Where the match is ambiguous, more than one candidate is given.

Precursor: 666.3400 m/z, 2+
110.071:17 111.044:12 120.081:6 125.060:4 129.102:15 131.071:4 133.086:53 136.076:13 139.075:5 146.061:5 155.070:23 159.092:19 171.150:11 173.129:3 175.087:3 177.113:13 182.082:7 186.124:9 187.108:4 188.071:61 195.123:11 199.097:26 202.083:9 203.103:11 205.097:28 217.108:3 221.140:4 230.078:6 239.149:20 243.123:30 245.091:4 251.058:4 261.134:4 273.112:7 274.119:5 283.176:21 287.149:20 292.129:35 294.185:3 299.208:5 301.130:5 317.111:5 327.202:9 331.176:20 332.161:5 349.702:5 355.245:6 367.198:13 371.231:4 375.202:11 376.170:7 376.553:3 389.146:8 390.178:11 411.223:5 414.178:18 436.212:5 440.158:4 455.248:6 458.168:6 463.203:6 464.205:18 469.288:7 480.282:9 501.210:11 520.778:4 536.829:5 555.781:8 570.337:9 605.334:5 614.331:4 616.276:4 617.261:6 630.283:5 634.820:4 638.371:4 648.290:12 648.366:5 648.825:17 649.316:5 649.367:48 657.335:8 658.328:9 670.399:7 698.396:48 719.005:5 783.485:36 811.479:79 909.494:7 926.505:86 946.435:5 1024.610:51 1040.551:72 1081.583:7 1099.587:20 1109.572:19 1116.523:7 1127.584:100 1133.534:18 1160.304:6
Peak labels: [(205.097, "y1"), (292.129, "y2"), (1133.534, "y9"), (355.245, "b3"), (469.288, "b4"), (570.337, "b5"), (698.396, "b6"), (349.702, "b6++"), (811.479, "b7"), (926.505, "b8"), (1040.551, "b9"), (520.778, "b9++"), (1127.584, "b10"), (274.119, "y2-H2O"), (389.146, "y3-NH3"), (616.276, "y5-H2O"), (617.261, "y5-NH3"), (455.248, "b8-NH3++"), (1109.572, "b10-H2O"), (555.781, "b10-NH3++"), (171.150, "a2"), (670.399, "a6"), (783.485, "a7"), (1099.587, "a10"), (657.335, "precursor-H2O++"), (202.083, "int(NS)"), (230.078, "int(DN)"), (317.111, "int(DNS)"), (159.092, "Imm-W")]
Best candidate: VVRNTQIDNSW
Estimated confidence: 99%
Other possibilities: none
PTMs: none | Chemical formula: C57H90N18O19 | Calculated mass: 1330.6630 Da | Mass error: +1.9 ppm | Share of listed intensity explained: 45% | Cleavages seen: 9 of 10 | From protein: Galectin-9 (LGALS9, O00182) | Species: Homo sapiens | Precursor neutral mass: 1330.665 Da | Residues the ladder does not order: none

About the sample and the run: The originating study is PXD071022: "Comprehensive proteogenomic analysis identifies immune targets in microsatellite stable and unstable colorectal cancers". The sample material stems from Homo sapiens. Experimental condition: material: primary tumor tissue (colon); clinical group: colorectal adenocarcinoma; extract: HLA class I peptides (W6/32 immunoprecipitation). The peptides were measured without protease digestion. Instrument for these spectra: Orbitrap Ascend.